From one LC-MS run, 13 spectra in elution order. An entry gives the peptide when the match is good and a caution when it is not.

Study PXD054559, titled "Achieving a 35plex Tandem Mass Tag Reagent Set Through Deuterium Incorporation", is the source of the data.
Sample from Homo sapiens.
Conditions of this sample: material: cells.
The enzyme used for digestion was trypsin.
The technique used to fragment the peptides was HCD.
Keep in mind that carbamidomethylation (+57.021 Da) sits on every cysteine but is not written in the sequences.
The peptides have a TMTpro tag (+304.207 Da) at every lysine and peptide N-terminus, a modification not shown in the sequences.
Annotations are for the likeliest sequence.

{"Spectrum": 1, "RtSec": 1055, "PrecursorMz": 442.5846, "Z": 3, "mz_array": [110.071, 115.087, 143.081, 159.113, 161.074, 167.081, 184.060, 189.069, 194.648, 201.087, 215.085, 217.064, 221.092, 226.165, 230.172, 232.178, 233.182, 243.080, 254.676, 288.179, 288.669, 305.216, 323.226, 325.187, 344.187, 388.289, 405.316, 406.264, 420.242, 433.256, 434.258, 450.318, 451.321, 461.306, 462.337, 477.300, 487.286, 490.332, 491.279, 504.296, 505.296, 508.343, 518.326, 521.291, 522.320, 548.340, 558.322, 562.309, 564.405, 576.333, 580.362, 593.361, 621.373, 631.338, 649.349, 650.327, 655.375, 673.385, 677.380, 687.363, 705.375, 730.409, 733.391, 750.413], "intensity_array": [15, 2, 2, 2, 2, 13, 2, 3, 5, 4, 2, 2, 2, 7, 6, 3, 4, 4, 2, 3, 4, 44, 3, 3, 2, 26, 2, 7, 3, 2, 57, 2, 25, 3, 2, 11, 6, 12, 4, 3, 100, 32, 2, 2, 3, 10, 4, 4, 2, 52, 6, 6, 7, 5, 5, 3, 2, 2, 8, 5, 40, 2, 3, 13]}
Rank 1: unknown

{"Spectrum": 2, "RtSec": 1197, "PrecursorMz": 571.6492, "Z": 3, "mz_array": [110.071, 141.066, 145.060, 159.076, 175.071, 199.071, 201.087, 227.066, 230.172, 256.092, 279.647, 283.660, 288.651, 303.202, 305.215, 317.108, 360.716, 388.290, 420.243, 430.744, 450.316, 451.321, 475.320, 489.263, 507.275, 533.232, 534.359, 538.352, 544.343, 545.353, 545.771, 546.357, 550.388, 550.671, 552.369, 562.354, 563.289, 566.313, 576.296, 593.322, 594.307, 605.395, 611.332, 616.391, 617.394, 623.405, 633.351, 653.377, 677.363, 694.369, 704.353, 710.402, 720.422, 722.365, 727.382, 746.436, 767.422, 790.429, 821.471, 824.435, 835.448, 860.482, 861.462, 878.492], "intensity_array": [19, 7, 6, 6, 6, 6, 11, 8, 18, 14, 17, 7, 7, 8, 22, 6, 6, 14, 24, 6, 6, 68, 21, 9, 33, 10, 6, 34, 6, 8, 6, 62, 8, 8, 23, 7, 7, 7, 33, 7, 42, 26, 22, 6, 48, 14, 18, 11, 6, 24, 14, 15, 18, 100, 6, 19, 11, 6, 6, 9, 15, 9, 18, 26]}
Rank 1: unidentified

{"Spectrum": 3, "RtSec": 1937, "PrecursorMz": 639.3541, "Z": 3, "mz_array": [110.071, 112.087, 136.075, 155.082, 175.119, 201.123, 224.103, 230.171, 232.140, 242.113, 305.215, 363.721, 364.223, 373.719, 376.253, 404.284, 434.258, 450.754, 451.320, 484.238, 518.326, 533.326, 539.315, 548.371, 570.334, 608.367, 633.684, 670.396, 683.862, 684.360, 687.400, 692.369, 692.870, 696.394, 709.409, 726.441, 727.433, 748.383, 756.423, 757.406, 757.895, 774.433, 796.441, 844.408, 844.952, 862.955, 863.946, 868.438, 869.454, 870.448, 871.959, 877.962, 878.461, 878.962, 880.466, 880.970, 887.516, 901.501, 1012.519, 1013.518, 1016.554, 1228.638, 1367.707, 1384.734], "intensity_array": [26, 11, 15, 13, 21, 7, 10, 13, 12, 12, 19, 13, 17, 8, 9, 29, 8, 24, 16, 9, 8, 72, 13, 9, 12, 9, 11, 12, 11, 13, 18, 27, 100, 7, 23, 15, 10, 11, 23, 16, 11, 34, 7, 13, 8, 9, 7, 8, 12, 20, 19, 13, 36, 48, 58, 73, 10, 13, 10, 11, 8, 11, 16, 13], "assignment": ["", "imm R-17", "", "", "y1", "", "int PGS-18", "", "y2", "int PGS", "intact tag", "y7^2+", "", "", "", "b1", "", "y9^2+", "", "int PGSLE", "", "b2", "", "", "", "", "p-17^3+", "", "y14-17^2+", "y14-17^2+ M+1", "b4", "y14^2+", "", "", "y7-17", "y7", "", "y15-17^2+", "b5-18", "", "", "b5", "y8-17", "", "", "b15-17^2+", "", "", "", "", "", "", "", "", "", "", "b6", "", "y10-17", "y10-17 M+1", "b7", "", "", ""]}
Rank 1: VEPGSLESSPGLGR[Methyl]GR
Est. probability: 85%
Next best: none found
Calculated monoisotopic mass: 1915.0448 Da
Cleavages seen: 9 of 15
Protein: La-related protein 4B (LARP4B, Q92615)
Taxon: Homo sapiens

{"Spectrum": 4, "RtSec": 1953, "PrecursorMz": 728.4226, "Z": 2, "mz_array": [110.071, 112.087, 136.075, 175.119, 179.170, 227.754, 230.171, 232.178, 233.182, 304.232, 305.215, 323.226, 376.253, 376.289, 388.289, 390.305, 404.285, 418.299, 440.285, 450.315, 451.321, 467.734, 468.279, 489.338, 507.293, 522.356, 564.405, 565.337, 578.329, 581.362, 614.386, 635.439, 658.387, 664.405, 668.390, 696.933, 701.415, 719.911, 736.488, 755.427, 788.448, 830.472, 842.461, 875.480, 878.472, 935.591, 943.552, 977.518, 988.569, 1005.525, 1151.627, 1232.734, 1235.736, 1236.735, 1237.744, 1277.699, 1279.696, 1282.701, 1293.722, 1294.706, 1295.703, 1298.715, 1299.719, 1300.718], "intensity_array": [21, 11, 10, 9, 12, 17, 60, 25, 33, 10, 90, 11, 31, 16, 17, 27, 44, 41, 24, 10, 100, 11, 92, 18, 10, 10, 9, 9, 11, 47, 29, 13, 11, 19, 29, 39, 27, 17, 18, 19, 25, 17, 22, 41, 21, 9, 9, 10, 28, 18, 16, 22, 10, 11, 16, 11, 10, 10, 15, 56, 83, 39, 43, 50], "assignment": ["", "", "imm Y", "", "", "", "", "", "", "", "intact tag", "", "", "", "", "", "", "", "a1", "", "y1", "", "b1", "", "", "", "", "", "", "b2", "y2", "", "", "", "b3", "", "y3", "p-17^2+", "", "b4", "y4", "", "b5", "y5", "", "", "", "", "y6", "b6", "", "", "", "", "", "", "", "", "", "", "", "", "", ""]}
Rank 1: YISSSYK
Est. probability: 99%
Next best: none found
Calculated monoisotopic mass: 1454.8266 Da
Cleavages seen: 6 of 6
Protein: ATP-dependent RNA helicase DDX54 (DDX54, Q8TDD1)
Taxon: Homo sapiens

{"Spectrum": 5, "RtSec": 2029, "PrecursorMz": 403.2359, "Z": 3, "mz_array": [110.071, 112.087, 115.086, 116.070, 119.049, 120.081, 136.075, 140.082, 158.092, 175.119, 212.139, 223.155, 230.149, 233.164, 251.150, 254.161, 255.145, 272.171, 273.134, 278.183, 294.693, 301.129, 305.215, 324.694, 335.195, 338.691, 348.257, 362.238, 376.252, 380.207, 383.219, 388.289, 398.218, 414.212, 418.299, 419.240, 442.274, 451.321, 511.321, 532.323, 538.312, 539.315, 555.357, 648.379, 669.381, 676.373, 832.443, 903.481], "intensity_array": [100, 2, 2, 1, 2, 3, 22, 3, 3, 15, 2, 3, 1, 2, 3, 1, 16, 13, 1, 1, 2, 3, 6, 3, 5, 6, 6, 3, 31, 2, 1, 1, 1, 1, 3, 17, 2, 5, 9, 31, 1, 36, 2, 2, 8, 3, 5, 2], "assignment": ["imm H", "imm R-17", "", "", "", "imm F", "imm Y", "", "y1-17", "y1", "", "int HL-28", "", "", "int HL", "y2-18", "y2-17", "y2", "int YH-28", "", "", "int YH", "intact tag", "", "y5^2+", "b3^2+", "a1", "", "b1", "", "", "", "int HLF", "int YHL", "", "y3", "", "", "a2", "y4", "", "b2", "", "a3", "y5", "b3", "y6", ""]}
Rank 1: AYHLFPR
Est. probability: 99%
Next best: none found
Calculated monoisotopic mass: 1206.6834 Da
Cleavages seen: 6 of 6
Protein: ATP-dependent RNA helicase DHX30 (DHX30, Q7L2E3)
Taxon: Homo sapiens

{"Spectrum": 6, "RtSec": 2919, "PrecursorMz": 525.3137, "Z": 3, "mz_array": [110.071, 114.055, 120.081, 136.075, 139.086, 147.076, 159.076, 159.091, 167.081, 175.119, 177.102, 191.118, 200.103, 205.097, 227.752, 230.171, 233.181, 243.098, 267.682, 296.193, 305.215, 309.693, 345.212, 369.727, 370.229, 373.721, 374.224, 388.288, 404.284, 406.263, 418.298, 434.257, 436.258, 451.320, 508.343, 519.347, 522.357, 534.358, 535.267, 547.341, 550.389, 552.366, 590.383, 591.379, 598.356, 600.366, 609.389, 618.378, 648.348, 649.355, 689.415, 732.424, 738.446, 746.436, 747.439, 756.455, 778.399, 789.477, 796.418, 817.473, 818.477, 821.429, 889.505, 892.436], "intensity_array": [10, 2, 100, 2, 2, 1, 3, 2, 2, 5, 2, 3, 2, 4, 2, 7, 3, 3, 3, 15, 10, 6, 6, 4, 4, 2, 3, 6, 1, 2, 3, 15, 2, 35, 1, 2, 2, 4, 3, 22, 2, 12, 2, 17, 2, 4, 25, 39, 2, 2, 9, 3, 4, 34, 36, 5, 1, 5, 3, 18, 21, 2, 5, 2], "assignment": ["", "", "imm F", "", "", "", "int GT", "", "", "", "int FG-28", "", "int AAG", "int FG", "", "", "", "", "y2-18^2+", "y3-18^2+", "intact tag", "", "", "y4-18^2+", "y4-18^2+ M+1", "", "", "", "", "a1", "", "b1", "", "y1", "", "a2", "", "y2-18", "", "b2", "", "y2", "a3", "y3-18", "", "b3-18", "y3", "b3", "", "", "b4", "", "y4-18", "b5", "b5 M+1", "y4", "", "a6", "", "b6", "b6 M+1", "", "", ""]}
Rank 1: ELAAGAFGTK via the M+1 peak
Est. probability: 99%
Next best: none found
Calculated monoisotopic mass: 1571.9168 Da
Cleavages seen: 9 of 9
Protein: Helicase-like transcription factor (HLTF, Q14527)
Taxon: Homo sapiens

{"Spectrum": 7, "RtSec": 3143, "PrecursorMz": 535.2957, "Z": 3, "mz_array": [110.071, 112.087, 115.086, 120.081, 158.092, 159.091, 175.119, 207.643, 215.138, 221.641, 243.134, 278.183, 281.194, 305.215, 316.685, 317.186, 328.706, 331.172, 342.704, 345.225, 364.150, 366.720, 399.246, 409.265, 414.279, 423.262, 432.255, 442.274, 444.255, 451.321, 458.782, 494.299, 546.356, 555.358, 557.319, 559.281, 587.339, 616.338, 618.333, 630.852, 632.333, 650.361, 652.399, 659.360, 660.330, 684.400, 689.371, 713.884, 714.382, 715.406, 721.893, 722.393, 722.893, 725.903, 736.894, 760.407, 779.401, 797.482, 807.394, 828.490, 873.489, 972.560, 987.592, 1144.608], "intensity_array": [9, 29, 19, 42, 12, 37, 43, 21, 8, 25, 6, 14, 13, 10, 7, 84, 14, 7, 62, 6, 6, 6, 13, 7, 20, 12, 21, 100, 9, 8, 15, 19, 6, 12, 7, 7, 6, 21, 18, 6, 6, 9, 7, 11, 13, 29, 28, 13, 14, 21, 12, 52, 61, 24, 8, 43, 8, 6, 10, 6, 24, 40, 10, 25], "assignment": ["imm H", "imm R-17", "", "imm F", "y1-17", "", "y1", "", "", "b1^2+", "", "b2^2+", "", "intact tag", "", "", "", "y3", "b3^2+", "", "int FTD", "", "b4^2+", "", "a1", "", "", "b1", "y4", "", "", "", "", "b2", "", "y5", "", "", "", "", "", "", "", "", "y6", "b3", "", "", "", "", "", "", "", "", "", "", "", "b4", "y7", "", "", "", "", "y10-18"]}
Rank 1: HIEIFTDLSS[Dehydrated]R
Est. probability: 45%
Next best: HIEIFTDLS[Dehydrated]SR (prob. 45%)
The site of the modification is ambiguous.
Protein: X-ray repair cross-complementing protein 5 (XRCC5, P13010)
Taxon: Homo sapiens

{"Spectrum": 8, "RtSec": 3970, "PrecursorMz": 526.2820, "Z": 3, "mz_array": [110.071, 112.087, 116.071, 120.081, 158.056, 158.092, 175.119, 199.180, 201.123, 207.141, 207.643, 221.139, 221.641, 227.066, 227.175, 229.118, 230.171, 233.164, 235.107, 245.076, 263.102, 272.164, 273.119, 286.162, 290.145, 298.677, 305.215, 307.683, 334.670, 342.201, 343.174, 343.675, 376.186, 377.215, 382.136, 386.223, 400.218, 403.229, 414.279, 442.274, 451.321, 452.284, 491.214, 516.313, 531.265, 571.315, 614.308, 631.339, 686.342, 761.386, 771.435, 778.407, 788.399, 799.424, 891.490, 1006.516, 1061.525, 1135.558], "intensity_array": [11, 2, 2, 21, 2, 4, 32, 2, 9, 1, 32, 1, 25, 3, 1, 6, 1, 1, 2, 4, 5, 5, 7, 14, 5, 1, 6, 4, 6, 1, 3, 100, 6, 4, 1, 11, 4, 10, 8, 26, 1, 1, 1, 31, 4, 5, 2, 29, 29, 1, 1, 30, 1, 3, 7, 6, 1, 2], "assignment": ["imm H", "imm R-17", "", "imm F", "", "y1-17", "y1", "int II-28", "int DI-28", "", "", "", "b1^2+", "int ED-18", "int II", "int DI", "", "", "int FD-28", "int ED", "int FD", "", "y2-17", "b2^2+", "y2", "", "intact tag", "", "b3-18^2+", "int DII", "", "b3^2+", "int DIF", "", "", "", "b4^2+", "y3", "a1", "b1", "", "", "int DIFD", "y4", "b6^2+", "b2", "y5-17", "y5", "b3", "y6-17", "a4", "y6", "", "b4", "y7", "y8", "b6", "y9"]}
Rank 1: HEDIFDIIDR
Est. probability: 99%
Next best: none found
Calculated monoisotopic mass: 1575.8218 Da
Cleavages seen: 9 of 9

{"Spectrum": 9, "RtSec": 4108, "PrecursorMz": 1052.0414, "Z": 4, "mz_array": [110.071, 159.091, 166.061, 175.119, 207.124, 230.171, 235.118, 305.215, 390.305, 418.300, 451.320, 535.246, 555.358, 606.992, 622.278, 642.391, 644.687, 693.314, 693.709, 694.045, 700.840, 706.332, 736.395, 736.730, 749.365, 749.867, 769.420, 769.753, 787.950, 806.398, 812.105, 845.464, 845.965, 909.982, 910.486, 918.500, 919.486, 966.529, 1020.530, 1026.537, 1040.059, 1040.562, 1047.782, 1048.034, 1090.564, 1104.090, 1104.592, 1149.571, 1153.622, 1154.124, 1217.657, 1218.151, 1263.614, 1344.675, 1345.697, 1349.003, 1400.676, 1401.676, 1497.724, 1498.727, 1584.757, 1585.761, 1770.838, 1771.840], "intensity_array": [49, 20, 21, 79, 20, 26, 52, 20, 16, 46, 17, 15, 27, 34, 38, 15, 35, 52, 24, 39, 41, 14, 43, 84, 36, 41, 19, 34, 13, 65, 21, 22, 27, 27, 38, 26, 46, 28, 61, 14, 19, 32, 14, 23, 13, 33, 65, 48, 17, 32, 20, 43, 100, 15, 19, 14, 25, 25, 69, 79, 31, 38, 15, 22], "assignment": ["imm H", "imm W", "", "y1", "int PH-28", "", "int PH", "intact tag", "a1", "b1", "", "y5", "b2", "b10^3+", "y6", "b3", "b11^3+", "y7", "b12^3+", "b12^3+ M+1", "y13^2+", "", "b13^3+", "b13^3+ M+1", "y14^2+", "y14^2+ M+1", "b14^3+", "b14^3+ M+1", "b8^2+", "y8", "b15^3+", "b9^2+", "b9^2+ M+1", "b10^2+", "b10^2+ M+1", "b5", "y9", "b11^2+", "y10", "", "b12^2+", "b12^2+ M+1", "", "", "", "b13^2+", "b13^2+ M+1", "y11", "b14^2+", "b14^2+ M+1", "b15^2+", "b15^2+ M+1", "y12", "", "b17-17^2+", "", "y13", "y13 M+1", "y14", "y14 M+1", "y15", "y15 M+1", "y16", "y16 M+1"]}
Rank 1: LHSFESHKDEIFQVQWSPHNETILASSGTDR via the M+1 peak
Est. probability: 90%
Next best: none found
Calculated monoisotopic mass: 4203.1271 Da
Cleavages seen: 24 of 30
Protein: Histone-binding protein RBBP4 (RBBP4, Q09028)
Taxon: Homo sapiens

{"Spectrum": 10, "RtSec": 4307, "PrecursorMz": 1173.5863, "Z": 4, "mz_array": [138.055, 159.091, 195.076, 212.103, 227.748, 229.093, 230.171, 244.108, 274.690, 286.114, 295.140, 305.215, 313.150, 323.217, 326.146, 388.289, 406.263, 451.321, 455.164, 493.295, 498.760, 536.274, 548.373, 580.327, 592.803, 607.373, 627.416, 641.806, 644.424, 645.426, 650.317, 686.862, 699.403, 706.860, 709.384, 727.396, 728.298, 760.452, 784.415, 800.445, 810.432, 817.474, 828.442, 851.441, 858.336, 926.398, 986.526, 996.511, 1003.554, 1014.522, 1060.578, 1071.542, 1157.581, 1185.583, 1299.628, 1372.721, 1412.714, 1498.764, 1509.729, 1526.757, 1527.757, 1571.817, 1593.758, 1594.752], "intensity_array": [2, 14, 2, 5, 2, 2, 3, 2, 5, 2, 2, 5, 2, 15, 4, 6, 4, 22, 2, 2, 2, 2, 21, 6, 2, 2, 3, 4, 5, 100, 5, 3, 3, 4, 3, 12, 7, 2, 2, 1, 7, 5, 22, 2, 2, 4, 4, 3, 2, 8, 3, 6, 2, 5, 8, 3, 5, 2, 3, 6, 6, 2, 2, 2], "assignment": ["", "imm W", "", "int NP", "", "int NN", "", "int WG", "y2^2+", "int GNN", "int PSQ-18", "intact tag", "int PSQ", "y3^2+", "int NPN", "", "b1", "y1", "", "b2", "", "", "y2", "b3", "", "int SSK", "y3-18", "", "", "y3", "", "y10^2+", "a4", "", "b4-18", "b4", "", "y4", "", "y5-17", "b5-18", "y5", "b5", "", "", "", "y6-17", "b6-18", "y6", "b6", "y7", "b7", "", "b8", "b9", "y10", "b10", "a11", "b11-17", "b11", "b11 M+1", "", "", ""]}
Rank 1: TSSFTWGNNINPNNSSGWDESSKPTPSQGWGDPPK via the M+2 peak
Est. probability: 90%
Next best: none found
Calculated monoisotopic mass: 4688.2989 Da
Cleavages seen: 19 of 34
Protein: Trinucleotide repeat-containing gene 6A protein (TNRC6A, Q8NDV7)
Taxon: Homo sapiens

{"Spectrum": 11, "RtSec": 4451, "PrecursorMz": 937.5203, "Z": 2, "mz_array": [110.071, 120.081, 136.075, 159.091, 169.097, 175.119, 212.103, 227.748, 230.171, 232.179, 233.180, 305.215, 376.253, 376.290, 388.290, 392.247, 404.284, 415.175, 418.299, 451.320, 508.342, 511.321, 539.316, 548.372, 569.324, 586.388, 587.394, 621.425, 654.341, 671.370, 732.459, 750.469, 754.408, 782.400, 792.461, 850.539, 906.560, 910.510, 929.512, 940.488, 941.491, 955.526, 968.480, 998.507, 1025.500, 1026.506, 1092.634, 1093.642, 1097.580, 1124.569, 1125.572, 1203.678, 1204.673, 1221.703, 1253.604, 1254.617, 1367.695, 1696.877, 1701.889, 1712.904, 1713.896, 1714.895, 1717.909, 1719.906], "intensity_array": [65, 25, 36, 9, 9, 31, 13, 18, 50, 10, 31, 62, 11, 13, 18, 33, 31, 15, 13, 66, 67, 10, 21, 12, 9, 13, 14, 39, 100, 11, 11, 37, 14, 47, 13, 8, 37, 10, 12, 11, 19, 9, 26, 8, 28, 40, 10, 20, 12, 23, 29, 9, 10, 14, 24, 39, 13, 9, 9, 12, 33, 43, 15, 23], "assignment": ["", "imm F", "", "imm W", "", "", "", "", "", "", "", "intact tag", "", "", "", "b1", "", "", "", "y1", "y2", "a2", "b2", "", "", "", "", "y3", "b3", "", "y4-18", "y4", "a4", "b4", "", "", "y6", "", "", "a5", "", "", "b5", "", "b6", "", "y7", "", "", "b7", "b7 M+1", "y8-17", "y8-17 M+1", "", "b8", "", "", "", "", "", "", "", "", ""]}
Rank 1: SFDQWGVELGK
Est. probability: 99%
Next best: none found
Calculated monoisotopic mass: 1873.0231 Da
Cleavages seen: 10 of 10
Protein: Glucose-6-phosphate isomerase (GPI, P06744)
Taxon: Homo sapiens

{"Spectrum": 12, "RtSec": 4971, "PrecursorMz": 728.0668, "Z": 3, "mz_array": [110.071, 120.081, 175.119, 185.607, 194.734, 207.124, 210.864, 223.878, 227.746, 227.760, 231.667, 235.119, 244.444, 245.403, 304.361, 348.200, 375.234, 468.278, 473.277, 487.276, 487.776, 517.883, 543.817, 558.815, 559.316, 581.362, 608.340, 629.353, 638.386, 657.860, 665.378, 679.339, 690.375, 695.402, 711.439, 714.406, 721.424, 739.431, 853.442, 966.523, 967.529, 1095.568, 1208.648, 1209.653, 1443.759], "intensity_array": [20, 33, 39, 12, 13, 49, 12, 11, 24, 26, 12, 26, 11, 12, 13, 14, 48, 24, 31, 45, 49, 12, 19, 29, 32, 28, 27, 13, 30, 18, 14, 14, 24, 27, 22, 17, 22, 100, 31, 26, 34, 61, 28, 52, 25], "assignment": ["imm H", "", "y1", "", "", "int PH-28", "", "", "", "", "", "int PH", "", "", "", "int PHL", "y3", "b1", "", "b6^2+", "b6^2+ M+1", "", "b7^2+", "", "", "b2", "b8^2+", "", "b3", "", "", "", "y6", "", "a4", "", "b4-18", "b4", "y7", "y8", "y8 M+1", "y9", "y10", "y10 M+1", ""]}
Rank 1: YLGTPHLELYLSDSLR via the M+1 peak
Est. probability: 99%
Next best: none found
Calculated monoisotopic mass: 2180.1802 Da
Cleavages seen: 11 of 15
Protein: Protein FAM83D (FAM83D, Q9H4H8)
Taxon: Homo sapiens

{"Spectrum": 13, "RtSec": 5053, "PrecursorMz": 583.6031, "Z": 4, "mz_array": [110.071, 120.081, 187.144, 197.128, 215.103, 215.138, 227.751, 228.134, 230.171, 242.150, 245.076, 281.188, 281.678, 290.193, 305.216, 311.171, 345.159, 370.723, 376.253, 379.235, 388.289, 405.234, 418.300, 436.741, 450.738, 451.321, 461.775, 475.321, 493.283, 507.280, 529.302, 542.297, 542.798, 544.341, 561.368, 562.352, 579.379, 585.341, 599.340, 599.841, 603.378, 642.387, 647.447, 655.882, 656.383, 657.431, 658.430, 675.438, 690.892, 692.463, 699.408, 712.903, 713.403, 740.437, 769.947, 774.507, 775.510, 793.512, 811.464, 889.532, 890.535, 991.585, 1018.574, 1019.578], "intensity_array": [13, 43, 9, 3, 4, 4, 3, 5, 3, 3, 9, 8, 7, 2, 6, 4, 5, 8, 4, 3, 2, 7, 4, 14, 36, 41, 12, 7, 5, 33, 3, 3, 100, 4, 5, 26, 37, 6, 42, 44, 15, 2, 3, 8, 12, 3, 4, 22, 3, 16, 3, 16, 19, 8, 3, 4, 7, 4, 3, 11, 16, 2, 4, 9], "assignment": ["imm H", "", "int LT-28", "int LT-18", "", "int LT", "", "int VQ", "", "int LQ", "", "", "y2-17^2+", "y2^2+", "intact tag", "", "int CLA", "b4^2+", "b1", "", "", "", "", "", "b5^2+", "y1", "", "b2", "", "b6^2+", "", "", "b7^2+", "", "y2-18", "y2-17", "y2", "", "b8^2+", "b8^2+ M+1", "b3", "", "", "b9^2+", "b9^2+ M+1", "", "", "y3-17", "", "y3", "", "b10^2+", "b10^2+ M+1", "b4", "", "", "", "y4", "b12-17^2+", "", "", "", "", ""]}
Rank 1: AVQHCLALLNLTLQK via the M+1 peak
Est. probability: 99%
Next best: none found
Calculated monoisotopic mass: 2329.3801 Da
Cleavages seen: 14 of 14
Protein: Nuclear pore complex protein Nup205 (NUP205, Q92621)
Taxon: Homo sapiens